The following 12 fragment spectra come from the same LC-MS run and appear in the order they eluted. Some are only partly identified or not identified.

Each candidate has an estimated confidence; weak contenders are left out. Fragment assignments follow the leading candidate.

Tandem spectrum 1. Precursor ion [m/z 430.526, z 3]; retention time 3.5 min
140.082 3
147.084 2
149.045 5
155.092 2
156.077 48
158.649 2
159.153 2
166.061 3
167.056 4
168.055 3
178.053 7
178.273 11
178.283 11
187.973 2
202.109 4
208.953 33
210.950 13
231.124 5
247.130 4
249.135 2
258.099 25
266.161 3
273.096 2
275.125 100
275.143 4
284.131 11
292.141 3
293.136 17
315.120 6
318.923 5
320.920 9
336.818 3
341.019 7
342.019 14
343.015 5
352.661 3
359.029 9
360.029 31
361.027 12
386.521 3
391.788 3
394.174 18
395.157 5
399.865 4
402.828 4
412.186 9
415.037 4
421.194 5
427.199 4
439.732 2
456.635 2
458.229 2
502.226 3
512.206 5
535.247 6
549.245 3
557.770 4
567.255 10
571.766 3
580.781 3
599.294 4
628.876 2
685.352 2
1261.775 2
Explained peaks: nothing assigned
Peptide matches: no reliable match

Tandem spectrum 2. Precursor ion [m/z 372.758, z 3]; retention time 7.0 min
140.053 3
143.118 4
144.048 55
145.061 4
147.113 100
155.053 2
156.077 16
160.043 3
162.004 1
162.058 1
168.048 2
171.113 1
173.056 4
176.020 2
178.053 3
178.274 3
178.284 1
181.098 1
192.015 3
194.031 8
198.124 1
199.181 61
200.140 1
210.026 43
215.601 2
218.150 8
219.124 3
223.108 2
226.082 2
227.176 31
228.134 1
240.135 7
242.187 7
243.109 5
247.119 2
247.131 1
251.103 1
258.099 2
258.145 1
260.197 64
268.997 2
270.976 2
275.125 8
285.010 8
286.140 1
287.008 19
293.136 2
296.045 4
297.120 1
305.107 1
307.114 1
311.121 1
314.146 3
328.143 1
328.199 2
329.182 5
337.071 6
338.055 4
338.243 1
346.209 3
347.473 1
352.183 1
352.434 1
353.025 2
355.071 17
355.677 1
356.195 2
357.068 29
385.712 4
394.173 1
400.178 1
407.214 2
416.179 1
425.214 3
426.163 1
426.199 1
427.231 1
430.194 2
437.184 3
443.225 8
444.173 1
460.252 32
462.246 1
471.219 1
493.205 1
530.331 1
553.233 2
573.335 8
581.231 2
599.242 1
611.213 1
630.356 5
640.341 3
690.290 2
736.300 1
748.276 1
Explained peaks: nothing assigned
Peptide matches: not identified
A peptide near this m/z would explain some peaks: DGLNQAK/2 at m/z 373.20, with 147.113 is y1, 173.056 is b2, 218.150 is y2, 286.140 is b3, 346.209 is y3, 460.252 is y4, 573.335 is y5, 630.356 is y6

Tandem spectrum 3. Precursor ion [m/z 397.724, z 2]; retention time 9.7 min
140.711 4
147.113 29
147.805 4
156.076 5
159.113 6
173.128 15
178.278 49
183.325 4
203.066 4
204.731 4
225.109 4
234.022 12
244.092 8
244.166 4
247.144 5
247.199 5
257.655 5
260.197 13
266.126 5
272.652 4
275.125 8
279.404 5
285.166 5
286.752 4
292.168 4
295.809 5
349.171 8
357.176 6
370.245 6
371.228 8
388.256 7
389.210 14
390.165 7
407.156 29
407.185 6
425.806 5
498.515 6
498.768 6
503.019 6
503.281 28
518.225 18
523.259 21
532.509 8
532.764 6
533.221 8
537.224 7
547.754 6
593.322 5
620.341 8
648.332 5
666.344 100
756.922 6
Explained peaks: nothing assigned
Peptide matches: unassigned

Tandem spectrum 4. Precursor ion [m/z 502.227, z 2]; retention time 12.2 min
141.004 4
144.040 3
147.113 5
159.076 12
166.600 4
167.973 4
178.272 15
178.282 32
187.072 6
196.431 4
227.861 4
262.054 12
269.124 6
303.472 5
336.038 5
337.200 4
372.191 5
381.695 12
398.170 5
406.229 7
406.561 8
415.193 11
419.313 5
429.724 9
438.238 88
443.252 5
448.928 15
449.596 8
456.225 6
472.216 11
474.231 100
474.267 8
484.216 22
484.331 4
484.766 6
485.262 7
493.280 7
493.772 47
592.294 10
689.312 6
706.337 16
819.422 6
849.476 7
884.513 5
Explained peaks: nothing assigned
Peptide matches: no peptide assigned

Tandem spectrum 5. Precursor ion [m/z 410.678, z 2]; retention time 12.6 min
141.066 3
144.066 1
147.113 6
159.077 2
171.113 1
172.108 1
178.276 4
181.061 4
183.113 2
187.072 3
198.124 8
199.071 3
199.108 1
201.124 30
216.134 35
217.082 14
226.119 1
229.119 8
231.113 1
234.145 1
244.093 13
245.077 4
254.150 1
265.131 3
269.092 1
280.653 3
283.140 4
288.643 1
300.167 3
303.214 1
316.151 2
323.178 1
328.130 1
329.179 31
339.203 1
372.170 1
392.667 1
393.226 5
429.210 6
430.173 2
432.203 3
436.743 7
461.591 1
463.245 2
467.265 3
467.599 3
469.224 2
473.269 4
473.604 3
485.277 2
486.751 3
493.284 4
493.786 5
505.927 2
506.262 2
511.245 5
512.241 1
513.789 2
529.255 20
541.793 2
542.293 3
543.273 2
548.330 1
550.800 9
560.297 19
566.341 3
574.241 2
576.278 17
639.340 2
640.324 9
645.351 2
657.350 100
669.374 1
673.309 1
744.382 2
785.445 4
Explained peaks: nothing assigned
Peptide matches: no reliable match
A peptide near this m/z would explain some peaks: GADLSKPPC[+57.0215]RK/3 at m/z 410.22, with 147.113 is y1, 244.093 is b3, 303.214 is y2, 463.245 is y3, 560.297 is y4, 657.350 is y5, 785.445 is y6

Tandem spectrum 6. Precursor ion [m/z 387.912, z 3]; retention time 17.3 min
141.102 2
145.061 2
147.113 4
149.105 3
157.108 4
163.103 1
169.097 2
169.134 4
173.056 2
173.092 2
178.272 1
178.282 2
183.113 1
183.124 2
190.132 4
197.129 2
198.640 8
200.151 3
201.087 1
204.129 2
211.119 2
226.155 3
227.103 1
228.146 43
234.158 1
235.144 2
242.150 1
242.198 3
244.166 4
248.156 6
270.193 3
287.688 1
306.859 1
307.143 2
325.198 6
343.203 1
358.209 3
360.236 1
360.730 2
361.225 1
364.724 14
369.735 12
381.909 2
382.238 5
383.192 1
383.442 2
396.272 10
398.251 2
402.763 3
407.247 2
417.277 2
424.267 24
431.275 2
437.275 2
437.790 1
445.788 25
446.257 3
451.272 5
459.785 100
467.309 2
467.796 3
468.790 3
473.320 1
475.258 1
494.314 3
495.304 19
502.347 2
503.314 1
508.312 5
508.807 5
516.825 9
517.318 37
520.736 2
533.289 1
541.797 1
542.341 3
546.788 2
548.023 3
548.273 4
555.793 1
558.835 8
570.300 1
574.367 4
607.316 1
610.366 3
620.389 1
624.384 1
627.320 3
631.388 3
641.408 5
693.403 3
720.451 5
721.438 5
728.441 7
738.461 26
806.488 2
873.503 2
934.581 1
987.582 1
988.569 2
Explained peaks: 147.113 is y1, 200.151 is a2, 211.119 is b2-NH3, 228.146 is b2, 360.236 is y3, 381.909 is prec-H2O³⁺, 382.238 is prec-NH3³⁺, 467.796 is y8²⁺, 473.320 is y4, 508.312 is b9²⁺, 542.341 is b5, 620.389 is y5, 806.488 is y7, 934.581 is y8
Peptide matches: {"ARKSVFIGRK": "60%"}

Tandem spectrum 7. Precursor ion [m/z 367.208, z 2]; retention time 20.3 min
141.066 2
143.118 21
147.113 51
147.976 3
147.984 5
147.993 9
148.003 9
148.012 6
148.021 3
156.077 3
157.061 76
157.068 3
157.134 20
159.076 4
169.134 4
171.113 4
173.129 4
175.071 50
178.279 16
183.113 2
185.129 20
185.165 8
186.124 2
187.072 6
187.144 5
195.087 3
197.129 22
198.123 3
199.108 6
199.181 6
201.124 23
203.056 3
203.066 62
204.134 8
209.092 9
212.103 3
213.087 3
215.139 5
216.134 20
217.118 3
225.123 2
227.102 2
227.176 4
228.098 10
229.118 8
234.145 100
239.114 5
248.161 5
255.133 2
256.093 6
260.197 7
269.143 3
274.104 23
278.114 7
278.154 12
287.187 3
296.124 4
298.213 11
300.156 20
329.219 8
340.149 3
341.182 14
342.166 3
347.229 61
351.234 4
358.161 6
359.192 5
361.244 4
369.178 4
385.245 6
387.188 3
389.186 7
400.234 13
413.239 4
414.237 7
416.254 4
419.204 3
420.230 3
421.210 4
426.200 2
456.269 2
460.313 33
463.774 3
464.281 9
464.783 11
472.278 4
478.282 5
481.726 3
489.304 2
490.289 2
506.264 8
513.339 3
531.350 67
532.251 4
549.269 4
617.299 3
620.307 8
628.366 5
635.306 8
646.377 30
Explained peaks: 147.113 is y1, 157.134 is internal AL-CO, 159.076 is internal DA-CO, 173.129 is internal LS-CO, 175.071 is a2, 183.113 is internal LS-H2O, 185.129 is internal AL, 187.072 is internal DA, 199.181 is internal LL-CO, 201.124 is internal LS, 203.066 is b2, 216.134 is y2-H2O, 217.118 is y2-NH3, 227.176 is internal LL, 234.145 is y2, 256.093 is b3-H2O, 274.104 is b3, 298.213 is internal ALL, 300.156 is internal DAL, 329.219 is y3-H2O, 347.229 is y3, 359.192 is a4, 369.178 is b4-H2O, 385.245 is internal ALLS, 387.188 is b4, 413.239 is internal DALL, 460.313 is y4, 513.339 is y5-H2O, 531.350 is y5, 628.366 is y6-H2O, 646.377 is y6
Peptide matches: {"SDALLSK": "90%"}
Modifications: none
Calculated monoisotopic mass: 732.4018 Da
Share of listed intensity explained: 59%
Bonds covered: 6 of 6

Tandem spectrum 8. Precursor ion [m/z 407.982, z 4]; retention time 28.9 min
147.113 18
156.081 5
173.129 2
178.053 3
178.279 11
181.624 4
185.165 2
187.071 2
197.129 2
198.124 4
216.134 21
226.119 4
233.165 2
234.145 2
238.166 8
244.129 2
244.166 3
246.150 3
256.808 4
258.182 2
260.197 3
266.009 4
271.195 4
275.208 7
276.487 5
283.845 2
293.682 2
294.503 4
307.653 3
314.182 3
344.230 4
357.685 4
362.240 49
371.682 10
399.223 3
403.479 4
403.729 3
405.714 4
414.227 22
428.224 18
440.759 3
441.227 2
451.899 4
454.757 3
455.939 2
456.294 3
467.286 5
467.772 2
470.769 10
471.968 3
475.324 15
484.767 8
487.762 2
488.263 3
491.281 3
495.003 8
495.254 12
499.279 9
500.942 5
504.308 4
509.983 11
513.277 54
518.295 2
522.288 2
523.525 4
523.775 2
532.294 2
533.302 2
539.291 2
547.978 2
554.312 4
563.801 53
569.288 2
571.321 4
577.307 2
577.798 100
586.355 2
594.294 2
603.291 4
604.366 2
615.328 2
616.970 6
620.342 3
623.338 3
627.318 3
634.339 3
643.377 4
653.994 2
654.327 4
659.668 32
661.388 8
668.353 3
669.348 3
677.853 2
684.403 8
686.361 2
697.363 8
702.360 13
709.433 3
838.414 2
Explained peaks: nothing assigned
Peptide matches: unassigned

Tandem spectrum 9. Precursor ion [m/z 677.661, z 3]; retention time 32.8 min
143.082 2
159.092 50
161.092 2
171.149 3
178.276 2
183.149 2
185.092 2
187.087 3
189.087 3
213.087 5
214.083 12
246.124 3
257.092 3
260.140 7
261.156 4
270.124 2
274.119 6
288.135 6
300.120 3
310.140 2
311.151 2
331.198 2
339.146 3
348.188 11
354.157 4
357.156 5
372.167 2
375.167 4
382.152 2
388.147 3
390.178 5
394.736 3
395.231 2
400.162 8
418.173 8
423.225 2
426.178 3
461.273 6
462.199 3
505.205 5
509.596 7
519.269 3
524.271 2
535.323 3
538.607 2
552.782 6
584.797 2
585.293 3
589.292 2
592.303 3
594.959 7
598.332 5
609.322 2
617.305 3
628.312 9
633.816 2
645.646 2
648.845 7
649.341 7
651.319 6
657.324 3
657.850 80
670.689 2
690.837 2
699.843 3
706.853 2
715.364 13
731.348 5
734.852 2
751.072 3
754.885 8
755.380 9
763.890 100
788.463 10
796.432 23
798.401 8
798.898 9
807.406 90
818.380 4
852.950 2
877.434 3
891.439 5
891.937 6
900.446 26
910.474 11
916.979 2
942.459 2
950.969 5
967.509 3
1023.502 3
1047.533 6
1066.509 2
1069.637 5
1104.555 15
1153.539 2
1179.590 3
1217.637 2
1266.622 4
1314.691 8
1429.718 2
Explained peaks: nothing assigned
Peptide matches: none found

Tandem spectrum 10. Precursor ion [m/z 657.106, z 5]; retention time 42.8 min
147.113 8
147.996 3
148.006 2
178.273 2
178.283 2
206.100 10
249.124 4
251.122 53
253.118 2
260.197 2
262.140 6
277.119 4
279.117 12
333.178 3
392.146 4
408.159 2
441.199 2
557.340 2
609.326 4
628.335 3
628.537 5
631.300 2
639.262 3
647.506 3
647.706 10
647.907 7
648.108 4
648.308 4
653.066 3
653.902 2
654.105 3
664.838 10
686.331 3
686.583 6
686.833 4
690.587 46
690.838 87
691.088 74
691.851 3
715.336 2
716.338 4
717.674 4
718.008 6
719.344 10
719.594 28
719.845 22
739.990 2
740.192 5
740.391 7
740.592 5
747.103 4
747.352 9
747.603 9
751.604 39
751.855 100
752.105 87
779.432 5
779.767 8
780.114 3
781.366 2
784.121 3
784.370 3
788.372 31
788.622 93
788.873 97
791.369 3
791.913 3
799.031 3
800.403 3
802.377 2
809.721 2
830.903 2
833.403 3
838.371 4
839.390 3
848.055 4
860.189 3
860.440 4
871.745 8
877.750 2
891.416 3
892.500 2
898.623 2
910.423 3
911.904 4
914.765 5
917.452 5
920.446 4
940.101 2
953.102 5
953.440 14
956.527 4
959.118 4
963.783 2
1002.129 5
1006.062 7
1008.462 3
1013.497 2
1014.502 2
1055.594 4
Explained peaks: 147.113 is y1, 251.122 is a2, 262.140 is y2, 279.117 is b2, 333.178 is y3, 408.159 is b3, 609.326 is y5, 664.838 is y11²⁺, 800.403 is y13²⁺, 920.446 is y23³⁺
Peptide matches: {"MFEDPETTRQMQSTRDGRMLFDYLADK": "80%"}

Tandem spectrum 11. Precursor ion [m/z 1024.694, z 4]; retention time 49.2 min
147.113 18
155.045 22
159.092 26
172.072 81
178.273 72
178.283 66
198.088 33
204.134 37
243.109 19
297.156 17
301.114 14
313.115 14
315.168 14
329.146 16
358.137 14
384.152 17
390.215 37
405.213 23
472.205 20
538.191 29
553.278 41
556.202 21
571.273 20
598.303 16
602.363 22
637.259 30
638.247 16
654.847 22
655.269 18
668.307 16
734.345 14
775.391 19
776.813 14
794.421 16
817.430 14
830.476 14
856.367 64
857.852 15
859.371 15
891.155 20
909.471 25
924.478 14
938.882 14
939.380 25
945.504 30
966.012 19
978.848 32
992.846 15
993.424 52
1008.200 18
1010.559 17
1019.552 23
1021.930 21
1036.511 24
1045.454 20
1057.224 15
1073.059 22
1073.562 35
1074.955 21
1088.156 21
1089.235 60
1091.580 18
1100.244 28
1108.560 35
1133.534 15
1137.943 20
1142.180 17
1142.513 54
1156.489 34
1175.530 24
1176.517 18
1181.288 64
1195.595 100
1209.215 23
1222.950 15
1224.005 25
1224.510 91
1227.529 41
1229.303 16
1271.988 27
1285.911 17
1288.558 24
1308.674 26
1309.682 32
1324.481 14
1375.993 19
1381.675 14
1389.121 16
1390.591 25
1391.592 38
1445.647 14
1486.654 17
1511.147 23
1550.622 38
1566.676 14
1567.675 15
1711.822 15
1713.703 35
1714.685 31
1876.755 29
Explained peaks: nothing assigned
Peptide matches: unidentified

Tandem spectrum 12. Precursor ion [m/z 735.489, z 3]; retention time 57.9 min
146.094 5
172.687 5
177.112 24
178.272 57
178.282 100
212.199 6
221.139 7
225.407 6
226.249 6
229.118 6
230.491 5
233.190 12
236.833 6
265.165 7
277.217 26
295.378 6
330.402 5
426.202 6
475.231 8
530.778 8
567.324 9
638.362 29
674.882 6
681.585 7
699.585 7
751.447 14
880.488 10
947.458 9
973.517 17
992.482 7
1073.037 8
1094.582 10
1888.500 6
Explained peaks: nothing assigned
Peptide matches: unknown

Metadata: The study covers Homo sapiens and Mus musculus. Protein cleavage by trypsin. Mass spectrometer Orbitrap Fusion Lumos, fragmentation HCD.